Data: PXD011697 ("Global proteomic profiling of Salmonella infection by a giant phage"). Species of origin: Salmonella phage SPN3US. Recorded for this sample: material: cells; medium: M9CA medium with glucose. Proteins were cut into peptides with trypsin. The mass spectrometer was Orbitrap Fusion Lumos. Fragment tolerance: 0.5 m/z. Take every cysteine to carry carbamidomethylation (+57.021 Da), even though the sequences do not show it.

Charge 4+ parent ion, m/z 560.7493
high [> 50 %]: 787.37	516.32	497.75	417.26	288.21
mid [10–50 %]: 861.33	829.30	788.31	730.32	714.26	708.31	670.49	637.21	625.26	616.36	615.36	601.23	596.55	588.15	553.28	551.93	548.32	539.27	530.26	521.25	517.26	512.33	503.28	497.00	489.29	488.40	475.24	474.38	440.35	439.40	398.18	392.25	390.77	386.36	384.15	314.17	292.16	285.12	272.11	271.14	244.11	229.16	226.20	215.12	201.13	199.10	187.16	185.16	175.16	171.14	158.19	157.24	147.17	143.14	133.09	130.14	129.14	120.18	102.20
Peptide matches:
1. M[+15.9949]HVHDENN[+0.9840]ECGIGDVVEIR (60%)
2. M[+15.9949]HVHDEN[+0.9840]NECGIGDVVEIR (30%)
The site of the modification is ambiguous.
Neutral mass: 2238.968 Da
Labelled peaks for the first candidate: b2^2 143.14; y1 175.16; y2-NH3 271.14; b2 285.12; y2 288.21; b3 384.15; y3 417.26; b7^2 440.35; b8^2 497.75; y4 516.32; y4 M+1 517.26; b4 521.25; y5 615.36; y5 M+1 616.36; y6 730.32; y7 787.37; y7 M+1 788.31; b7-H2O 861.33